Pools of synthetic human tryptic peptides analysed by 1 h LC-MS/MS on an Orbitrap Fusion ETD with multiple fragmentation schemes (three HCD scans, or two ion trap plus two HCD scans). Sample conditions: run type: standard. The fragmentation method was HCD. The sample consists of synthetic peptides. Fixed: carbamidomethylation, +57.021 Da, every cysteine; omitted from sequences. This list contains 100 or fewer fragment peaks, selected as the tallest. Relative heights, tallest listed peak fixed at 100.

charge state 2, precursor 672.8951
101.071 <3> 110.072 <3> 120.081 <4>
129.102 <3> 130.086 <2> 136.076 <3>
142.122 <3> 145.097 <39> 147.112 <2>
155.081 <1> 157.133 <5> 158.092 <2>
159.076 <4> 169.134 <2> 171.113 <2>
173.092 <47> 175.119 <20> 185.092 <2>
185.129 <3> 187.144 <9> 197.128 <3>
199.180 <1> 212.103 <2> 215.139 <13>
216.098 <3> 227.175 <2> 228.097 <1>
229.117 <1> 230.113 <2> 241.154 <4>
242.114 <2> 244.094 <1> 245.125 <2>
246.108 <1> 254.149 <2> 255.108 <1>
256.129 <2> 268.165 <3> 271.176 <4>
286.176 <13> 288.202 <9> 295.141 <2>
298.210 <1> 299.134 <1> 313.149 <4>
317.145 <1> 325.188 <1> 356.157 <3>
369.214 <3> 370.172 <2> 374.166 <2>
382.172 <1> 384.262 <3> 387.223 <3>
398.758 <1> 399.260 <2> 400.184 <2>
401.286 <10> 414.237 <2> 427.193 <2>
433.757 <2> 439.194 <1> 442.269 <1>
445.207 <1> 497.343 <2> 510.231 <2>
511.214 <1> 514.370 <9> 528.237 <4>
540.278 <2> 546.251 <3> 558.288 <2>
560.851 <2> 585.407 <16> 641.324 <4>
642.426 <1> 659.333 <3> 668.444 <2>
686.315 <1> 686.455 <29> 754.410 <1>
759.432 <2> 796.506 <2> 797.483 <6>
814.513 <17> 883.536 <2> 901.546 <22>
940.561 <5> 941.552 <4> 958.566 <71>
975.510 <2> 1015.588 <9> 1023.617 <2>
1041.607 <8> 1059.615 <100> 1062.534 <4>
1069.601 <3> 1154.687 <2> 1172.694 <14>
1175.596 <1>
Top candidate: TAITGSQTALLLR
Confidence: high
Also possible: n/a
PTMs: none; Monoisotopic mass: 1343.7773 Da; Precursor error: -1.2 ppm; Bond coverage: 11 of 12; Order taken from the database: T1-A2
Fragment annotation:
imm. Q: 101.071
a2: 145.097
b2-H2O: 155.081
int AI-CO: 157.133
y1-NH3: 158.092
int TG: 159.076
b2: 173.092
y1: 175.119
int AI: 185.129
int IT-CO: 187.144
int IT-H2O: 197.128
int LL-CO: 199.180
int QT-H2O: 212.103
int IT: 215.139
int SQ: 216.098
int LL: 227.175
int TGS-H2O: 228.097
int QT: 230.113
int TGS: 246.108
b3-H2O: 268.165
y2-NH3: 271.176
b3: 286.176
y2: 288.202
int ALL: 298.210
int SQT-H2O: 299.134
int SQT: 317.145
b4-H2O: 369.214
int TGSQ: 374.166
y3-NH3: 384.262
b4: 387.223
y7-H2O^2+: 398.758
int TALL: 399.260
y3: 401.286
int QTAL: 414.237
y8-H2O^2+: 442.269
y4-NH3: 497.343
y4: 514.370
y5: 585.407
b7-H2O: 641.324
b7: 659.333
y6-H2O: 668.444
y6: 686.455
y7-H2O: 796.506
y7-NH3: 797.483
y7: 814.513
y8-H2O: 883.536
y8: 901.546
y9-H2O: 940.561
y9: 958.566
y10-H2O: 1041.607
y10: 1059.615
y11-H2O: 1154.687
y11: 1172.694